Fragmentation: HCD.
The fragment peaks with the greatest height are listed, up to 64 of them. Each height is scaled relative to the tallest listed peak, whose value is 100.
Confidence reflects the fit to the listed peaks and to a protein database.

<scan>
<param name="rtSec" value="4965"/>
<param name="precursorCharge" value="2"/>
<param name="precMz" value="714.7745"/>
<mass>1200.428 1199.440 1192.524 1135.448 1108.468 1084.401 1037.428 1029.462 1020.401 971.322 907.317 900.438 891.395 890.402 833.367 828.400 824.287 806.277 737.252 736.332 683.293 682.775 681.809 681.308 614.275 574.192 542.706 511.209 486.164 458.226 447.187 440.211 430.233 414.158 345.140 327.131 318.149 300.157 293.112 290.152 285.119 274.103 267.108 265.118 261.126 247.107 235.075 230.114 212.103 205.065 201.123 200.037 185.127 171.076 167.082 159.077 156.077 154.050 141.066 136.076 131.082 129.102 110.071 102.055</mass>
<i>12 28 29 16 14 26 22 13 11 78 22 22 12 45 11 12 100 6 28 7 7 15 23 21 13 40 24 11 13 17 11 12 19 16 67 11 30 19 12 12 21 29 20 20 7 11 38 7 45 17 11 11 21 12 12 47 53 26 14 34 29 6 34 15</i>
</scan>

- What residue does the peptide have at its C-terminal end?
  Histidine, symbol H.

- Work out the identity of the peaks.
  156.08 [y1 +H]; 285.12 [y2 +E]; 414.16 [y3 +E]; 574.19 [y4 +C[+57.0215]]; 737.25 [y5 +Y]; 824.29 [y6 +S]; 971.32 [y7 +M[+15.9949]]; 486.16 [y7++]; 1084.40 [y8 +L]; 542.71 [y8++]; 1199.44 [y9 +D]; 159.08 [b2 +AS]; 230.11 [b3 +A]; 345.14 [b4 +D]; 458.23 [b5 +L]; 267.11 [y2-H2O]; 806.28 [y6-H2O]; 141.07 [b2-H2O]; 212.10 [b3-H2O]; 327.13 [b4-H2O]; 440.21 [b5-H2O]; 131.08 [a2]; 682.78 [p-CH4SO++]; 235.08 [int(M[+15.9949]S)]; 261.13 [int(LM[+15.9949])]; 274.10 [int(SAD)]; 300.16 [int(ADL)]; 447.19 [int(ADLM[+15.9949])]; 102.06 [E immonium]; 110.07 [H immonium]; 136.08 [Y immonium]

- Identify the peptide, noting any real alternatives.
  1) ASADLM[+15.9949]SYC[+57.0215]EEH | confident

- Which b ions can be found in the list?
  b2, b3, b4 and b5.

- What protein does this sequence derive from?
  Guanine nucleotide-binding protein G(I)/G(S)/G(O) subunit gamma-12 (GNG12, Q9UBI6), residues 35 to 46.